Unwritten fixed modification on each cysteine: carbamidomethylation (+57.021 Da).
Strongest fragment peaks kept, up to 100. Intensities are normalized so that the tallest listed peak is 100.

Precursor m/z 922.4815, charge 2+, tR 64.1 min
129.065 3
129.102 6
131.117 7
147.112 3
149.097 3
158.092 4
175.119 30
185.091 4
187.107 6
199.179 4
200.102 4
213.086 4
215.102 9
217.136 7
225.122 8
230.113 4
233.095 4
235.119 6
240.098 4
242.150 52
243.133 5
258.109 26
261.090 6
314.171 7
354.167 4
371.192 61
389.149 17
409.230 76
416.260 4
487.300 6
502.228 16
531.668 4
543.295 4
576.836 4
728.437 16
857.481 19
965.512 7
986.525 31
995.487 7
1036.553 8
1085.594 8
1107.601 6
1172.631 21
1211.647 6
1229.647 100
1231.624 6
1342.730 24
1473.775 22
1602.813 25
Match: IQEMIGSVEEQLAQLR
Match confidence: 0.99
Share of listed intensity explained: 74%
Bond coverage: 12 of 15
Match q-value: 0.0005
Precursor neutral mass: 1842.948 Da
Peptide ends: one end was not made by the enzyme
Order not fixed by the main ion series: I1-Q2, Q11-L12, Q14-L15
Fragment assignments: 158.09 y1-17, 175.12 y1, 187.11 SV internal, 200.10 AQ internal, 225.12 b2-17, 230.11 QE-28 internal, 233.10 EM-28 internal, 240.10 QE-18 internal, 242.15 b2, 258.11 QE internal, 261.09 EM internal, 354.17 b3-17, 371.19 b3, 389.15 QEM internal, 416.26 y3, 487.30 y4, 502.23 b4, 543.30 y9(2+), 728.44 y6, 857.48 y7, 986.53 y8, 1085.59 y9, 1172.63 y10, 1211.65 y11-18, 1229.65 y11, 1342.73 y12, 1473.78 y13, 1602.81 y14

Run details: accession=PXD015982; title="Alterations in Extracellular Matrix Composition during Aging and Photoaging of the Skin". organism=Homo sapiens. Sample conditions: material: skin, inner arm (sun-protected). The peptides come from proteins digested with trypsin. Note that the instrument was LTQ Orbitrap Velos.